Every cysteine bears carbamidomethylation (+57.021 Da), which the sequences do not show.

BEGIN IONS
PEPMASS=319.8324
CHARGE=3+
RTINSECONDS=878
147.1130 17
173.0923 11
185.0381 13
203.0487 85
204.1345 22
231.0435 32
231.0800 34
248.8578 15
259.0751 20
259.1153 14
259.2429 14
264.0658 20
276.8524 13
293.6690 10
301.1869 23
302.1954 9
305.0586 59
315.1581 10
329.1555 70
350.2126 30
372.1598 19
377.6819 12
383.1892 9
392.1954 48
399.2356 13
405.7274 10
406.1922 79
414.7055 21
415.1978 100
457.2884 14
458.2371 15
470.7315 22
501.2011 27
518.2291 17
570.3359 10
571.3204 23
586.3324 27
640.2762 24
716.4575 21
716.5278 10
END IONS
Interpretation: M[Oxidation]E[Dehydrated]LERPGK
P(correct): 90%
Molecular formula: C40H68N12O13S
Explained intensity: 43%
Bond coverage: 7 of 7
Precursor neutral mass: 956.475 Da
Annotated peaks:
b7^2	406.1922
b5^2	329.1555
a2	231.0800
y6^2	350.2126
b4	501.2011
y5	586.3324
b5-NH3	640.2762
y3	301.1869
y2	204.1345
b2	259.0751
b3	372.1598
y1	147.1130
y4	457.2884
int(LER)	399.2356
b6^2	377.6819
y5^2	293.6690
y7^2	405.7274

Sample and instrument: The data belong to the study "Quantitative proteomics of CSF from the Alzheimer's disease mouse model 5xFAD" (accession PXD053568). This one is from Mus musculus. Recorded for this sample: material: cerebrospinal fluid. Enzyme used for proteolysis: trypsin. The spectra come from Q Exactive HF, and fragmentation was by HCD.